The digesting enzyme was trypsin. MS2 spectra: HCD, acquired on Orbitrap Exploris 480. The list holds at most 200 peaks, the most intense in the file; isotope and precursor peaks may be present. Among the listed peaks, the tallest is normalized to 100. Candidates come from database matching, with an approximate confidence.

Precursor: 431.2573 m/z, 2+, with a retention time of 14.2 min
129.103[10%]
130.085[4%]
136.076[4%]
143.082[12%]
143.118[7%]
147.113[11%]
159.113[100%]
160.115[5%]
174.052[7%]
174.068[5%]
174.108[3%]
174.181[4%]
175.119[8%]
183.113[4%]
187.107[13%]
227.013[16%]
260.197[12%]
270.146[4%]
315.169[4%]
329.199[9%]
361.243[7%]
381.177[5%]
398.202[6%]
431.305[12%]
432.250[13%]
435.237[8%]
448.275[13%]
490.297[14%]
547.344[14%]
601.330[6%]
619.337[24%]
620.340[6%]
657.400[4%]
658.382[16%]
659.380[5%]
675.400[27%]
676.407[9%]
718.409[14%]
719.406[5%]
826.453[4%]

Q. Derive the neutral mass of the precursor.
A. It comes to 860.500 Da, via (m/z − 1.00728) × 2.

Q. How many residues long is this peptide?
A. Residue count: 8.

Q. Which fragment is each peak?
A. 129.10 (y1-H2O); 130.09 (y1-NH3); 147.11 (y1); 159.11 (a2); 160.12 (a2 13C); 187.11 (b2); 260.20 (y2); 315.17 (b3); 329.20 (y6-H2O++); 361.24 (y3); 448.28 (y4); 547.34 (y5); 657.40 (y6-H2O); 658.38 (y6-NH3); 659.38 (y6-NH3 13C); 675.40 (y6); 676.41 (y6 13C)

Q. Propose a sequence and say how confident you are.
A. SVQVSTLK
Probability correct: 99%